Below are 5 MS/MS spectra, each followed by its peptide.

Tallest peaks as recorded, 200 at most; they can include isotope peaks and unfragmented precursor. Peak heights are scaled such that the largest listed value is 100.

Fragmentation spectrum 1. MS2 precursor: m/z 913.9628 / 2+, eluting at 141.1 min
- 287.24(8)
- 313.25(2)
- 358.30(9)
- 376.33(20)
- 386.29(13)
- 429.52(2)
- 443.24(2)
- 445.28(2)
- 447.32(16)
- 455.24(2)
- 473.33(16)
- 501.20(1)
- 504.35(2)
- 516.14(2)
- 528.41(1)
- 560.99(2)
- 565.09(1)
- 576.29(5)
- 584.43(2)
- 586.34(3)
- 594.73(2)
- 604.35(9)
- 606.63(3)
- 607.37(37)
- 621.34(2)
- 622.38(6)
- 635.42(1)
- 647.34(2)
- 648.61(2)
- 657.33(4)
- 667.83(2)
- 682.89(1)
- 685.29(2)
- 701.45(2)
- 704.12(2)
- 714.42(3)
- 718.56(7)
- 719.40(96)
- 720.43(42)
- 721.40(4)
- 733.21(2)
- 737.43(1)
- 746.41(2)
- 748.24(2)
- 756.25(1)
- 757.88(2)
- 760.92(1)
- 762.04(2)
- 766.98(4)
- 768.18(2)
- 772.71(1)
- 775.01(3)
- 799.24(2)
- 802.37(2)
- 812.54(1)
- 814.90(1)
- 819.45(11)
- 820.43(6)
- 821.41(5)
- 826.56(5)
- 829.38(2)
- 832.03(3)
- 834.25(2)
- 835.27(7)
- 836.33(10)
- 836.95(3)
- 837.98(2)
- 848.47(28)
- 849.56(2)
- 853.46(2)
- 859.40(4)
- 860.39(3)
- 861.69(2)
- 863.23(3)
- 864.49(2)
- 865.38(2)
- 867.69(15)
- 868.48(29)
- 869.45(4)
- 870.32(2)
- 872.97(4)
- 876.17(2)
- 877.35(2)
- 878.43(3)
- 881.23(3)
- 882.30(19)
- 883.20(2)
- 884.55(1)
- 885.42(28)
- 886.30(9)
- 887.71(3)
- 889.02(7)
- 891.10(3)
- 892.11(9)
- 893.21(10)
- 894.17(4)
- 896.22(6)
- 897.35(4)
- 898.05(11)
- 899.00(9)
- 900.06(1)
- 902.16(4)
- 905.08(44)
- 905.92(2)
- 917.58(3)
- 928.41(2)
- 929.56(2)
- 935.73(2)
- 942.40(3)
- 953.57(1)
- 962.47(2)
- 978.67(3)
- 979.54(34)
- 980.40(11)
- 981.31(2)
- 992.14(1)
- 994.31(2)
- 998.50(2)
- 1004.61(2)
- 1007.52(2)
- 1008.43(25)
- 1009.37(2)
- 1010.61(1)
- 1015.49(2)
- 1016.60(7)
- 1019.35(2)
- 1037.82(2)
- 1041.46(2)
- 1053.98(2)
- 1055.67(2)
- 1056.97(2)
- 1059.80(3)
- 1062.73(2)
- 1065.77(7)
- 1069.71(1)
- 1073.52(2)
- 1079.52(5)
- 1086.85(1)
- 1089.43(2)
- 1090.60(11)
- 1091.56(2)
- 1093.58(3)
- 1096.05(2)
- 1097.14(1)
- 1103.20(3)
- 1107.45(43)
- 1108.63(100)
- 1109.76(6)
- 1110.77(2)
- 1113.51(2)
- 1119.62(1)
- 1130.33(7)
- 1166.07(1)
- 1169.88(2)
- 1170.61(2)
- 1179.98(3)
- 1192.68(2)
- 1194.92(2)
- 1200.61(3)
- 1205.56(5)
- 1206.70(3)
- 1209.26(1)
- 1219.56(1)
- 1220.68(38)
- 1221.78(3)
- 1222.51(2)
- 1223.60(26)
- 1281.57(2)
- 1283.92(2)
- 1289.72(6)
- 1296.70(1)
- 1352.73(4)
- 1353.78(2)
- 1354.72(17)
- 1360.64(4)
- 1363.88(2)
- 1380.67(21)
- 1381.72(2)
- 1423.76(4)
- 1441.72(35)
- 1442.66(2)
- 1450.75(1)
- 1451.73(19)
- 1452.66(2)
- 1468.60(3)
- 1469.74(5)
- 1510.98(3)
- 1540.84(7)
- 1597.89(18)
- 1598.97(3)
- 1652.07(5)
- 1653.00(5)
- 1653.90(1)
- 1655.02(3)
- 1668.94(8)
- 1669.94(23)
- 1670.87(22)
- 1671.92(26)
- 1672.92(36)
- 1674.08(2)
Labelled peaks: y7 1108.63; b5 719.40; precursor-H2O 2+ 905.08; b8 1107.45; b9 1220.68; y3 607.37; y10 1441.72; y6 979.54; b6 848.47; y8 1223.60; b7 1008.43; b10 1380.67; y1 376.33; b11 1451.73; y9 1354.72; y2 447.32; b3 473.33; b2 386.29; y6 isotope 980.40; y5 819.45; y7-H2O 1090.60; a2 or y1-H2O 358.30; b4 604.35; b1 287.24; y11 1540.84; y7 isotope 1109.76; a4 576.29; y8-H2O 1205.56; a8 1079.52; b9 isotope 1221.78; b4-H2O 586.34; y10 isotope 1442.66; b6 isotope 849.56; b11 isotope 1452.66; b7 isotope 1009.37; b10 isotope 1381.72
Sequences that fit:
- [+229.1629]-GVSMDEC[+57.0215]VLC[+57.0215]AK[+229.1629] | confident
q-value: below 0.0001
Source protein: Formimidoyltransferase-cyclodeaminase (Ftcd, O88618)
Observed mass: 1825.911 Da
Residues the ladder does not order: none

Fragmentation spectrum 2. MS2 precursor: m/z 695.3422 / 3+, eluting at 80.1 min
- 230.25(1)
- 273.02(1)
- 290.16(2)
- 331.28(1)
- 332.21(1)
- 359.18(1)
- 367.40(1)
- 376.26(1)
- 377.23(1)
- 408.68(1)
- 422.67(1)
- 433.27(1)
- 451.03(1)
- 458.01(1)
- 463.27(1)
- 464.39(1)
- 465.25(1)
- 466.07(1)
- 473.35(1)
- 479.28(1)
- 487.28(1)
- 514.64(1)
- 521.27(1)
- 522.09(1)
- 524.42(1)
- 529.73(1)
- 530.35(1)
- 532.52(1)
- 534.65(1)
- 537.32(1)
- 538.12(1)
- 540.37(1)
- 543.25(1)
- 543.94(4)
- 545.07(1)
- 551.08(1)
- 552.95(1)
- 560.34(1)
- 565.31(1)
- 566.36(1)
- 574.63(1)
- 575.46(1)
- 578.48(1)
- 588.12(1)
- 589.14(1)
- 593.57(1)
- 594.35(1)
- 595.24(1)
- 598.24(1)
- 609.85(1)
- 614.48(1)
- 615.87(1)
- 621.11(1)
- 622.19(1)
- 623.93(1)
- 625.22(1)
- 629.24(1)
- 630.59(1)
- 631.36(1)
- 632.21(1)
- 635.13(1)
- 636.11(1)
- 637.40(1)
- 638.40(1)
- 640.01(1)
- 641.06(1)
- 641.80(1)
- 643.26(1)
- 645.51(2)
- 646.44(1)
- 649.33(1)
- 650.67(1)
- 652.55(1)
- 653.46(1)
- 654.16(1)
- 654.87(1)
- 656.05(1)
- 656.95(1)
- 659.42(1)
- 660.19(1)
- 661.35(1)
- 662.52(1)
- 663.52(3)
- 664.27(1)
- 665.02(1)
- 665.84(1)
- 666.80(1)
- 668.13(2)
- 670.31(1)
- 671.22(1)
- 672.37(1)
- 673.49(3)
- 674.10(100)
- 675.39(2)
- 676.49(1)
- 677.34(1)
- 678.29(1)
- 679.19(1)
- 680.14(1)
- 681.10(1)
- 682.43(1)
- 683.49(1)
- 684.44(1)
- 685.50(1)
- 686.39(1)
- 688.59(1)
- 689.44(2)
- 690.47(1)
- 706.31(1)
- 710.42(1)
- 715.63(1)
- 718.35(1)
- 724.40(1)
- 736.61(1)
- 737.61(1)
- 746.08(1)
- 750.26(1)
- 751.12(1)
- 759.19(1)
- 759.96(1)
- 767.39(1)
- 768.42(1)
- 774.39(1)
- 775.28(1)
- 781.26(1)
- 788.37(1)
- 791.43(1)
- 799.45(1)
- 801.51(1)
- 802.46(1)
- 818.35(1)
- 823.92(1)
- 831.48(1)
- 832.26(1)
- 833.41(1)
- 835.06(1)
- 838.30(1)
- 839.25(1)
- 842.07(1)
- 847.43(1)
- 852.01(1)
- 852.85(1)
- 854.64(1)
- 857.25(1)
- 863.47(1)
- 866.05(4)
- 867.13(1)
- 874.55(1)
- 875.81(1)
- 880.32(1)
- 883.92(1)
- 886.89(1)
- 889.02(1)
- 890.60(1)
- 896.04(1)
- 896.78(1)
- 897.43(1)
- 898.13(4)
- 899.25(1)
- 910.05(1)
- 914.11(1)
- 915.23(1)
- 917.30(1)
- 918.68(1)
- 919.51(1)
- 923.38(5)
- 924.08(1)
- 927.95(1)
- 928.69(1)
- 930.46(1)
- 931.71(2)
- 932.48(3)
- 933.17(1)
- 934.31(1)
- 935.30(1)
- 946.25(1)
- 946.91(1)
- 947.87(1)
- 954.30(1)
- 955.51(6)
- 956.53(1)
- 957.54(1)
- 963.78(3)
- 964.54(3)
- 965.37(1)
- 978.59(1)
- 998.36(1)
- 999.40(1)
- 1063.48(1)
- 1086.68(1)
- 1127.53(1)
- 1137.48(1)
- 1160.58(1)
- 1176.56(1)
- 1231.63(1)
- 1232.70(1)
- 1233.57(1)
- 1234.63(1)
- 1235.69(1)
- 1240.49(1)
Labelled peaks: b14 2+ 955.51; b13 2+ 898.13; b6 2+ 543.94; precursor-H2O 3+ 689.44
Sequences that fit:
- [+229.1629]-EGAK[+229.1629]LEC[+57.0215]GGSAM[+15.9949]EDR | probable
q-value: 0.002
Source protein: Retinaldehyde dehydrogenase 3 (Aldh1a3, Q8K4D8)
Observed mass: 2083.005 Da
Residues the ladder does not order: E1-E6, C7-E13

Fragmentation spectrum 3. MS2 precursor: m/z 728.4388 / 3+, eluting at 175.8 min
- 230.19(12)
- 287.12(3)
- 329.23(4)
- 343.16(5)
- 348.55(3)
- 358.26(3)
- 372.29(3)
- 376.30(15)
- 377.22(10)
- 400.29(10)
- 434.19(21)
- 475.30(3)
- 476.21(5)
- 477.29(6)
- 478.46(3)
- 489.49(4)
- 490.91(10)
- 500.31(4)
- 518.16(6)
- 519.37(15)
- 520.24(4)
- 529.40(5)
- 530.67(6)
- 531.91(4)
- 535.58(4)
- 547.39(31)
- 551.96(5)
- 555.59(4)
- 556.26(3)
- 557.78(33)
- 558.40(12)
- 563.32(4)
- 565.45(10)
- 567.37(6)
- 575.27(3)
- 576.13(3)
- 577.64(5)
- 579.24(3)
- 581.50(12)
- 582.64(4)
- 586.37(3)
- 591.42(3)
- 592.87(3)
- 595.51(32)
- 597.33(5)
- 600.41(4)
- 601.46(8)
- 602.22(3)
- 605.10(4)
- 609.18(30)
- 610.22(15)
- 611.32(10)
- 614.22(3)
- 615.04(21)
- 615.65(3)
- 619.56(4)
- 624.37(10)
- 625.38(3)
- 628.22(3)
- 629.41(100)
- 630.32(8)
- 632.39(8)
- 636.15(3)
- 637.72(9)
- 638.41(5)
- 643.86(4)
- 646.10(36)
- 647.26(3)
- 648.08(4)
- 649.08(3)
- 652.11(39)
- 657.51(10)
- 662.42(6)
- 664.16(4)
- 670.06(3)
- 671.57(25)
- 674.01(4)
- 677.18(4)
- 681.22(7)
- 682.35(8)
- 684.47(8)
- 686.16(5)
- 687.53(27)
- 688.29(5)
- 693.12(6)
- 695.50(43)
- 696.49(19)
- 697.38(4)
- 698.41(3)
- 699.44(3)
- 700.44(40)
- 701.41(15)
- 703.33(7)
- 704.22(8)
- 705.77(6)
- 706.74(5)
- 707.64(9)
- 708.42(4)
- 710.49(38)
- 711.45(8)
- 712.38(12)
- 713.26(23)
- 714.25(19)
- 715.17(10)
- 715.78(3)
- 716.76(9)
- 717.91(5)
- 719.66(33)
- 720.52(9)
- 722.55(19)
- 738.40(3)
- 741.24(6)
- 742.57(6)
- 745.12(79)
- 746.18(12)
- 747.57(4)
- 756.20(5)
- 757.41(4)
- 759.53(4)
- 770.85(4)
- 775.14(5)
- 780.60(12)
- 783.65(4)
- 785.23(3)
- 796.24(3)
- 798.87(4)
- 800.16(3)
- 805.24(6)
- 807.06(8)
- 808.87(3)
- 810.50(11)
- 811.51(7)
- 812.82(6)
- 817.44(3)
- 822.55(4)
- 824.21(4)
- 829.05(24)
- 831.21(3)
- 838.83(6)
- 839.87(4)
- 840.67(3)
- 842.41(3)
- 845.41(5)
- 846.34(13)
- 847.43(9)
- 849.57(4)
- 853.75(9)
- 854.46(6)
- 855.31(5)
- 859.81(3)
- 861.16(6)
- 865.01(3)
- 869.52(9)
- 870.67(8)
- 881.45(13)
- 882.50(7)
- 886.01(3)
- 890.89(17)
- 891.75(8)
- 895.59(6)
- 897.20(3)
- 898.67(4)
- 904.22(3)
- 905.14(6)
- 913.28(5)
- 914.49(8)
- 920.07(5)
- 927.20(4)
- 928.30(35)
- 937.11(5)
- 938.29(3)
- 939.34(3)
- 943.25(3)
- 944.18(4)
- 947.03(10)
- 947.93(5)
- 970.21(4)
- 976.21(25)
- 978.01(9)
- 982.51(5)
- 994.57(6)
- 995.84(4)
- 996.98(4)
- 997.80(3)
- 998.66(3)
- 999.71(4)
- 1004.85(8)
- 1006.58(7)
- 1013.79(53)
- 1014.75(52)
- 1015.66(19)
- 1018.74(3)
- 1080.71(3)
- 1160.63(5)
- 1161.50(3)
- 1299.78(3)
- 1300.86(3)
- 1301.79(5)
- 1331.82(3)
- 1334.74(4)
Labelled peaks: b9 2+ 745.12; y4 695.50; b7 2+ 652.11; y12 2+ 928.30; b6 2+ 595.51; a3 547.39; b8 2+ 687.53; y4 isotope 696.49; precursor-H2O 3+ 722.55; y1 376.30; y6 881.45; b10 2+ 780.60; y5 810.50; y3 624.37; y5 isotope 811.51; y6 isotope 882.50; y7 994.57; y2 477.29; b2 476.21; b1 329.23; y3 isotope 625.38
Sequences that fit:
- [+229.1629]-VFVQK[+229.1629]EIADAFTK[+229.1629] | confident
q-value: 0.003
Source protein: 4-trimethylaminobutyraldehyde dehydrogenase (Aldh9a1, Q9JLJ3)
Observed mass: 2182.295 Da
Residues the ladder does not order: V3-E6

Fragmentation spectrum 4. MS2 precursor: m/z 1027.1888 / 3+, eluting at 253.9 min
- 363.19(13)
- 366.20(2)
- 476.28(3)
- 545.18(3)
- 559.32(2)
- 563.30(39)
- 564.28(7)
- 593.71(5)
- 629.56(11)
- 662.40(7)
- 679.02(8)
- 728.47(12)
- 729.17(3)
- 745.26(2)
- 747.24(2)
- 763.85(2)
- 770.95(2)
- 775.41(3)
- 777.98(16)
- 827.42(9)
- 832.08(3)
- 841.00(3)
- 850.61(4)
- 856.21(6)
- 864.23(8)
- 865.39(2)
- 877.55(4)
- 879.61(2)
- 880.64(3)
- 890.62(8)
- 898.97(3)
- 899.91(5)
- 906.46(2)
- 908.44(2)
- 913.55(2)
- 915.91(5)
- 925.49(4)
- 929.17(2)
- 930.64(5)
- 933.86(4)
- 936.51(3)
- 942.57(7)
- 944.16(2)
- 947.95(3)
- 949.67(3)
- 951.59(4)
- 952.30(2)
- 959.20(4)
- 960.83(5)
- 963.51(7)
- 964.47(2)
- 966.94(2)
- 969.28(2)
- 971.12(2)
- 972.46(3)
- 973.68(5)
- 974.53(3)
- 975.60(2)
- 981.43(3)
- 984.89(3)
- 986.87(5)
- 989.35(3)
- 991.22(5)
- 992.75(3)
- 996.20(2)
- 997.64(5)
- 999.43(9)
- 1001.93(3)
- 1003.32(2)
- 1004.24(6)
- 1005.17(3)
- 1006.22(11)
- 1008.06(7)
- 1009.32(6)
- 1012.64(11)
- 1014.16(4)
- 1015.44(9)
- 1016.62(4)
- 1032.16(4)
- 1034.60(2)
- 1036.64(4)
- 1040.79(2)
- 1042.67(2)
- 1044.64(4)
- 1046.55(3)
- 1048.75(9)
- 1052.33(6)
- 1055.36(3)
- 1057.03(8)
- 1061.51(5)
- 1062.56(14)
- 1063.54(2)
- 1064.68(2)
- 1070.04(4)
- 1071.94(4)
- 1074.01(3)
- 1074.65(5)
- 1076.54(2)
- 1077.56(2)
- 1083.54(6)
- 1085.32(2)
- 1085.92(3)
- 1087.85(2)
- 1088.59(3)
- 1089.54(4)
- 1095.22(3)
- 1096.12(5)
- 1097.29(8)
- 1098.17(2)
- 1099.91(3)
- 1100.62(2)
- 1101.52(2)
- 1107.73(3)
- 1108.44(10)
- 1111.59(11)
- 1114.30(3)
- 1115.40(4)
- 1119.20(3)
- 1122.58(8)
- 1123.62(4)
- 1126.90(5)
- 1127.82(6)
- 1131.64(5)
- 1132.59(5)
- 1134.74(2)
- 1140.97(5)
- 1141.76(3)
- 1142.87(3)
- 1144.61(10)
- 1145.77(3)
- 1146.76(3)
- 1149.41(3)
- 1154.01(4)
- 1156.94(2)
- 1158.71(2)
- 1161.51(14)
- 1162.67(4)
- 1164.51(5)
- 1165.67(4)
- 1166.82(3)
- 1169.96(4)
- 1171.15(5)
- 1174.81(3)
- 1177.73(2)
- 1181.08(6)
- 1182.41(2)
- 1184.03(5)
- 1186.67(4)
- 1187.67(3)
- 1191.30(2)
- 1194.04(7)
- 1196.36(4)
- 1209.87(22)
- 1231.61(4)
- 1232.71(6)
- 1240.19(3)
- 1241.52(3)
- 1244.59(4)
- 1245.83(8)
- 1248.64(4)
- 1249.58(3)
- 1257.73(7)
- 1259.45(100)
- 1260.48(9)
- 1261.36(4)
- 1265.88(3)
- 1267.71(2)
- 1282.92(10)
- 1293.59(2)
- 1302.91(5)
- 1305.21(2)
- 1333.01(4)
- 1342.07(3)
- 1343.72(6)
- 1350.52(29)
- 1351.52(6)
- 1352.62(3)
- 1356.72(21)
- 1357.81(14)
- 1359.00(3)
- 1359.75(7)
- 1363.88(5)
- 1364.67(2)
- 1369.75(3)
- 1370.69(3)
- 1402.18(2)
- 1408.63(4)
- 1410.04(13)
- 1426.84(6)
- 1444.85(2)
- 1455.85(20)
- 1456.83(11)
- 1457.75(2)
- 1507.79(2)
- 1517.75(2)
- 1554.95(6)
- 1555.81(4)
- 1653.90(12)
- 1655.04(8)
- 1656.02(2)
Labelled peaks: b21 2+ 1259.45; y5 563.30; b20 2+ 1209.87; b10 1356.72; b11 1455.85; b12 2+ 777.98; b10 isotope 1357.81; y3 363.19; b24 2+ 1410.04; b11 2+ 728.47; b13 1653.90; b11 isotope 1456.83; b13 2+ 827.42; b10 2+ 679.02; y10 1122.58; b13 isotope 1655.04; y6 662.40; y5 isotope 564.28; b9 1257.73; b8 1186.67; y10 isotope 1123.62; y7 775.41; y4 476.28; b8 isotope 1187.67
Sequences that fit:
- [+229.1629]-LWQEEEAAAVVVVGSC[+57.0215]MTDLVSLTSR | confident
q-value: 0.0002
Observed mass: 3078.545 Da
Residues the ladder does not order: L1-A8, G14-C16, M17-D19, S25-R26

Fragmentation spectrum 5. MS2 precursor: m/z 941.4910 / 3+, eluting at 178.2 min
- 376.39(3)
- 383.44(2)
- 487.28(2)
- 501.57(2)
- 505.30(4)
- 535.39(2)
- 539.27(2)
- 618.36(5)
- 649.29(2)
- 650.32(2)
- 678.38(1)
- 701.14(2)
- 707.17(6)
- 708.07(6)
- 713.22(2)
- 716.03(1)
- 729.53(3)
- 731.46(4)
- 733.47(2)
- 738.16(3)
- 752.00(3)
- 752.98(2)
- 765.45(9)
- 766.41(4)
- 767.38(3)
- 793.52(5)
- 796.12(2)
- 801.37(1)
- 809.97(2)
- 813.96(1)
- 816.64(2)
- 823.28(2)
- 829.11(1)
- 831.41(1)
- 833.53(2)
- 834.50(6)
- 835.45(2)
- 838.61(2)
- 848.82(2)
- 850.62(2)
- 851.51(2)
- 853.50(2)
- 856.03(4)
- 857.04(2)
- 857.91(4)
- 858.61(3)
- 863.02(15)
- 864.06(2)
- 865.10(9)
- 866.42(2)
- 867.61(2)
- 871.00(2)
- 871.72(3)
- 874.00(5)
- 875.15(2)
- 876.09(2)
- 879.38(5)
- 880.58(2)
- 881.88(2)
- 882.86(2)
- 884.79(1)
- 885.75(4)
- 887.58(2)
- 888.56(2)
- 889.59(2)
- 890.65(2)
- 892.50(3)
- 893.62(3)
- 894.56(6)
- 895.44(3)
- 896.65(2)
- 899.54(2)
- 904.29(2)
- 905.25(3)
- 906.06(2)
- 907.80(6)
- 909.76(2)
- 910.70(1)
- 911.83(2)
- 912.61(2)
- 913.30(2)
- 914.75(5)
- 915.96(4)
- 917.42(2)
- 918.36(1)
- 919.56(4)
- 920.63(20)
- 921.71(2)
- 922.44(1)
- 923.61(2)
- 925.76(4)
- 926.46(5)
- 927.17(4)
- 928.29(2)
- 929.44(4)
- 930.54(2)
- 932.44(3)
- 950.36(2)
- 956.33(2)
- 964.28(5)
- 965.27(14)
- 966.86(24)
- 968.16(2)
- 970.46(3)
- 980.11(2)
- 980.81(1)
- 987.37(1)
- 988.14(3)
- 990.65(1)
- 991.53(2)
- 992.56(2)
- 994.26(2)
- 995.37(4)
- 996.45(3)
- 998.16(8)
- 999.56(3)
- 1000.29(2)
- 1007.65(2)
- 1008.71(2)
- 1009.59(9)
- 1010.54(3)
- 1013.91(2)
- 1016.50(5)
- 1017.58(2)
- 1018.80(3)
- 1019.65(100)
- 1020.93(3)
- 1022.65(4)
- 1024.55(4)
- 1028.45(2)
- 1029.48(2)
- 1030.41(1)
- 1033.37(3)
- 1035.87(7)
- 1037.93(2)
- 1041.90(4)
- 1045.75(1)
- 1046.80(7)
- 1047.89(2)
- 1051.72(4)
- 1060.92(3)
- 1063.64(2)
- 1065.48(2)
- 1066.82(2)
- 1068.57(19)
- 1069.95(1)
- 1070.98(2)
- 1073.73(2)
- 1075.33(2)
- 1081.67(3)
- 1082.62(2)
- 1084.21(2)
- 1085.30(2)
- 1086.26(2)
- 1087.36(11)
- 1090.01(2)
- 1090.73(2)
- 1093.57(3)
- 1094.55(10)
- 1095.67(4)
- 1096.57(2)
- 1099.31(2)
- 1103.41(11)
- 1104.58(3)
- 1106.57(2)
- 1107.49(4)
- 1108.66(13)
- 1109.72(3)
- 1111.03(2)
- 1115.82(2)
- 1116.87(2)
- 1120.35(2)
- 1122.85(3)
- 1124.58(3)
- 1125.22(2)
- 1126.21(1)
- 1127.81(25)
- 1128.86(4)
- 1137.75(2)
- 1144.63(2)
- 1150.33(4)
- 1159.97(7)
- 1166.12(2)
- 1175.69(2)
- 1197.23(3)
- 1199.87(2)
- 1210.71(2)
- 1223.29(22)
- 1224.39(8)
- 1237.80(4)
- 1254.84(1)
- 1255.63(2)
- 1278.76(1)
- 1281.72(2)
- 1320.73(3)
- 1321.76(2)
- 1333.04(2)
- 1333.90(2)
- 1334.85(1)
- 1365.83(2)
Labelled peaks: b14 2+ 965.27; y7 1108.66; b16 2+ 1103.41; b7 1094.55; y12 2+ 865.10; y6 1009.59; b5 834.50; y5 894.56; y3 618.36; b7 isotope 1095.67; y4 731.46; y7 isotope 1109.72; y5 isotope 895.44; y6 isotope 1010.54; b9 1320.73; b4 733.47; y9 1365.83; b5 isotope 835.45; b9 isotope 1321.76
Sequences that fit:
- [+229.1629]-EQVFTPYPEHQEVDYLIEK[+229.1629] | confident
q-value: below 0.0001
Observed mass: 2821.451 Da
Residues the ladder does not order: E1-F4, P6-Y7, P8-E9, Q11-E12, I17-K19

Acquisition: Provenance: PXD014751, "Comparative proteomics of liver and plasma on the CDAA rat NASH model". The sample originates from Rattus norvegicus. Rats were fed a choline-deficient L-amino acid-defined (CDAA) diet with cholesterol to induce NASH or a choline-supplemented (CSAA) control diet, and liver and plasma were profiled by TMT proteomics at 12 weeks to find fibrosis-predictive plasma biomarkers. Healthy and diseased animals were distributed equally across TMT plexes, and the results were integrated with liver RNA-Seq and histology. The sample: strain: Han Wistar (RjHan:WI); time: 12 weeks on diet; diet: CDAA and CSAA animals mixed in one TMT plex. The proteins were cleaved with trypsin. Fragmentation: CID; instrument: Orbitrap Fusion Lumos. Fragment masses are of low resolution, good to about 0.5 m/z.